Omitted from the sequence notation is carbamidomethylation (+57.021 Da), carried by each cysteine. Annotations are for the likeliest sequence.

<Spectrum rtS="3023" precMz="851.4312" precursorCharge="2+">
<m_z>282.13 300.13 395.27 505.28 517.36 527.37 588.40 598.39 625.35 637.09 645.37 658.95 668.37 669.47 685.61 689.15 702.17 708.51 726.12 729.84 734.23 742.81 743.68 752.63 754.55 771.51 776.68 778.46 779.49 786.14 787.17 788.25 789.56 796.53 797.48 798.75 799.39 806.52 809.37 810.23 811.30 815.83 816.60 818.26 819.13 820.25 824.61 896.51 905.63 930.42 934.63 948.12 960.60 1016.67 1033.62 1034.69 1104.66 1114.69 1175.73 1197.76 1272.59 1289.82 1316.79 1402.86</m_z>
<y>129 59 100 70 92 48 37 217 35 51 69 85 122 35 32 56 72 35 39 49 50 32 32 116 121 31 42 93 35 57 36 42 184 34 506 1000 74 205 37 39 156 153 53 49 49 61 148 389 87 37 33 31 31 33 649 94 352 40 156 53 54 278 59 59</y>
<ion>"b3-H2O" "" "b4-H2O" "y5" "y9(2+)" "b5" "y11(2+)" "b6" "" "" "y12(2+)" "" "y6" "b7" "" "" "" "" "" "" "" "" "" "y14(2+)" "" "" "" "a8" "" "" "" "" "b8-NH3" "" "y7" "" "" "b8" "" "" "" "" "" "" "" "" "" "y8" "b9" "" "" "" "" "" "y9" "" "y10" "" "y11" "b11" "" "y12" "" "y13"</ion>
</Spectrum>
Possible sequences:
1. [Formyl]-GITINAAHVEYSTAAR | 85%
2. something unlisted | 15%
Mass error: -0.2 ppm | Matched intensity: 55% | Bond coverage: 10 of 15 | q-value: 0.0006 | Precursor neutral mass: 1700.848 Da

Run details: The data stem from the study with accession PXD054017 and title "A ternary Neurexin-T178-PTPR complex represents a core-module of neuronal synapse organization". Organisms in this study: Mus musculus and Rattus norvegicus. Sample details: material: brain membrane fraction; treatment: affinity purification with anti-RTN4R; method: Orbitrap Elite, CID top10. Enzyme: trypsin. Expect fragment mass errors of up to 0.5 m/z.